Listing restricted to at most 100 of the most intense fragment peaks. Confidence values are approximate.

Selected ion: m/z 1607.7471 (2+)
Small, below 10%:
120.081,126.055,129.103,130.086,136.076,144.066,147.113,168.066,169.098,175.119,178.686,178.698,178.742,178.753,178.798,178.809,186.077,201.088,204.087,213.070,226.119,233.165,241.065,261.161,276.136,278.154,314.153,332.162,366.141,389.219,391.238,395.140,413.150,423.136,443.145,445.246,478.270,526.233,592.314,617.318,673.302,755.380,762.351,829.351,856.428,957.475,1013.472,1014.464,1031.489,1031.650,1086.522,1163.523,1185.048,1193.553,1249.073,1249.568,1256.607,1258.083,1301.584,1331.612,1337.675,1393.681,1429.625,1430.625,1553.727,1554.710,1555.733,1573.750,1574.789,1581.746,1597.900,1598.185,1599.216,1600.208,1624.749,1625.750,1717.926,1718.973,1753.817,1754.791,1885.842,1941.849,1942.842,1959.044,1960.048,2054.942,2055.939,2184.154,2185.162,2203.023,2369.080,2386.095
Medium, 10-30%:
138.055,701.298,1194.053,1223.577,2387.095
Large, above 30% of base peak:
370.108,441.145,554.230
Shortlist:
#1 C[Pyro-carbamidomethyl]PEALFQPSFLGMEAC[Carbamidomethyl]GIHETTYNSIMK (confidence 75%)
Observed mass: 3213.480 Da
Ion assignments: 147.113 is y_1 +K; 278.154 is y_2 +M; 391.238 is y_3 +I; 478.270 is y_4 +S; 592.314 is y_5 +N; 755.380 is y_6 +Y; 856.428 is y_7 +T; 957.475 is y_8 +T; 1086.522 is y_9 +E; 1223.577 is y_10 +H; 1393.681 is y_12 +GI; 1553.727 is y_13 +C[Carbamidomethyl]; 1624.749 is y_14 +A; 1941.849 is y_17 +GME; 2054.942 is y_18 +L; 2386.095 is y_21 +PSF; 1193.553 is y_21^2; 241.065 is b_2 +C[Pyro-carbamidomethyl]P; 370.108 is b_3 +E; 441.145 is b_4 +A; 554.230 is b_5 +L; 701.298 is b_6 +F; 829.351 is b_7 +Q; 129.103 is y_1-18; 130.086 is y_1-17; 2369.080 is y_21-17; 1185.048 is y_21-17^2; 1249.073 is y_22-17^2; 423.136 is b_4-18; 213.070 is a_2; 413.150 is a_4; 526.233 is a_5; 673.302 is a_6; 1599.216 is precursor-17^2; 201.088 is internal EA; 226.119 is internal QP; 233.165 is internal LF-28; 261.161 is internal LF; 276.136 is internal FQ; 314.153 is internal PSF-18; 332.162 is internal PSF; 389.219 is internal LFQ; 445.246 is internal PSFL; 120.081 is immonium F; 136.076 is immonium Y; 1194.053 is y_21^2+i; 1249.568 is y_22-17^2+i; 1625.750 is y_14+i; 1942.842 is y_17+i; 2055.939 is y_18+i; 2387.095 is y_21+i

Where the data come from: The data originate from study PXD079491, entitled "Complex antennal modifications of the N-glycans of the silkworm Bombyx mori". Sampled organism(s): Bombyx mori. Silkworm proteins, HILIC-enriched and trypsin-digested in solution (or gel bands in-gel digested), run on an Ultimate 3000 nano-HPLC with PepMap precolumn and a Q Exactive HF by LC-MS/MS. Experimental condition: extract: HILIC glycopeptide enrichment, trypsin in-solution digest. Proteins were proteolysed with trypsin. Instrument: Q Exactive HF (fragmentation by HCD).